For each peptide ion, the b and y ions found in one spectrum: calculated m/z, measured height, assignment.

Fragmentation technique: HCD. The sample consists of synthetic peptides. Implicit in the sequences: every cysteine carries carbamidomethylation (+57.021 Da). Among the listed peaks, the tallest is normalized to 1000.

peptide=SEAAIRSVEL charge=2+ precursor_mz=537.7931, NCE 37
132.102;205 [y1],
217.082;695 [b2],
261.145;19 [y2],
288.119;240 [b3],
359.156;52 [b4],
394.237;12 [y7²⁺],
472.240;16 [b5],
472.246;16 [b9²⁺],
603.346;192 [y5],
628.341;80 [b6],
715.373;119 [b7],
716.430;246 [y6],
787.467;480 [y7],
814.442;76 [b8],
858.504;1000 [y8],
943.484;112 [b9],
987.547;16 [y9]

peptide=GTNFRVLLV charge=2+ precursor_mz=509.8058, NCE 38
118.086;452 [y1],
159.076;137 [b2],
231.170;358 [y2],
273.119;34 [b3],
288.648;70 [b5²⁺],
420.188;23 [b4],
576.289;588 [b5],
599.424;135 [y5],
675.357;667 [b6],
746.492;254 [y6],
788.441;1000 [b7],
860.535;635 [y7],
901.525;338 [b8]

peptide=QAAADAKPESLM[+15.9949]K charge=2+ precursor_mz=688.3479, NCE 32
147.113;233 [y1],
200.103;417 [b2],
271.140;367 [b3],
294.148;291 [y2],
342.177;88 [b4],
360.683;12 [y6²⁺],
407.232;66 [y3],
424.731;13 [y7²⁺],
457.204;76 [b5],
460.250;110 [y8²⁺],
494.264;154 [y4],
517.763;64 [y9²⁺],
528.241;78 [b6],
553.282;65 [y10²⁺],
588.800;176 [y11²⁺],
615.295;44 [b12²⁺],
623.307;27 [y5],
624.319;139 [y12²⁺],
720.360;1000 [y6],
848.455;154 [y7],
882.432;20 [b9],
919.492;273 [y8],
969.464;17 [b10],
1034.519;240 [y9],
1082.548;45 [b11],
1105.556;196 [y10],
1176.593;232 [y11],
1229.583;46 [b12],
1247.630;55 [y12]

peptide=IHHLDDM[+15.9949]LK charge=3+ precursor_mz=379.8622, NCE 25
147.113;98 [y1],
194.608;32 [b3²⁺],
251.150;114 [b2],
260.197;40 [y2],
261.633;2 [y4²⁺],
308.664;95 [b5²⁺],
319.147;2 [y5²⁺],
366.177;119 [b6²⁺],
375.689;32 [y6²⁺],
388.209;279 [b3],
407.232;61 [y3],
439.695;78 [b7²⁺],
444.218;371 [y7²⁺],
496.237;11 [b8²⁺],
501.293;10 [b4],
512.748;1000 [y8²⁺],
522.259;119 [y4],
616.320;9 [b5],
637.286;167 [y5],
731.347;29 [b6],
750.370;140 [y6],
878.383;39 [b7],
887.429;47 [y7]

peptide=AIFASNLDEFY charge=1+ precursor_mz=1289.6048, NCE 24
182.081;10 [y1],
185.128;26 [b2],
329.150;34 [y2],
332.197;218 [b3],
403.234;296 [b4],
458.192;27 [y3],
490.266;177 [b5],
573.219;31 [y4],
604.309;435 [b6],
686.303;55 [y5],
717.393;1000 [b7],
800.346;128 [y6],
832.420;472 [b8],
887.378;148 [y7],
958.415;93 [y8],
961.463;816 [b9],
1105.484;173 [y9],
1108.531;652 [b10],
1218.568;5 [y10]